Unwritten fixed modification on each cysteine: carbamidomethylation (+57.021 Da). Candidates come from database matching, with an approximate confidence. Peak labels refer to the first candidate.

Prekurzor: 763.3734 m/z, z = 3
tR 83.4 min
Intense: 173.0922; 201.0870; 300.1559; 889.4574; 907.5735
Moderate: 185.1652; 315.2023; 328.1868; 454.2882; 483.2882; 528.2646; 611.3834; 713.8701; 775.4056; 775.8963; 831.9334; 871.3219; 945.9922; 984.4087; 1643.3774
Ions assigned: 315.20 = y3 +PAK, 483.29 = y5 +PA, 611.38 = y6 +K, 907.57 = y9 +PAK, 454.29 = y9++, 201.09 = b2 +AE, 300.16 = b3 +V, 528.26 = b5 +ID, 775.41 = y15-H3PO4++, 831.93 = y16-H3PO4++, 889.46 = y17-H3PO4++, 945.99 = y18-H3PO4++, 173.09 = a2, 328.19 = int VID
Best hit: AEVIDLS(+79.97)DDDEVPAKKPAPAK
Est. probability: 90%
Other possibilities: none
Modified residues: phosphorylation on S7; Formula: C96H159N24O38P; Precursor mass error: -0.0 ppm; Cleavages seen: 7 of 20; Protein match: DNA topoisomerase 2 top-2 (top-2, Q23670); Organism: Caenorhabditis elegans

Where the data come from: Source species: Caenorhabditis elegans. Young adult worms sonicated in PTS buffer; biotinylated proteins enriched on streptavidin agarose; reduced, alkylated, trypsin digested, detergent removed, C18 desalted. Recorded for this sample: material: whole animals, neuronal proteins labelled by TurboID; genotype: pan-neuronal pkc-1(A160E) gain of function; pan-neuronal TurboID; time: young adult; extract: streptavidin-enriched proteins, phosphopeptides. Proteins were proteolysed with trypsin. The instrument in this experiment was Q Exactive HF; ions were fragmented by HCD.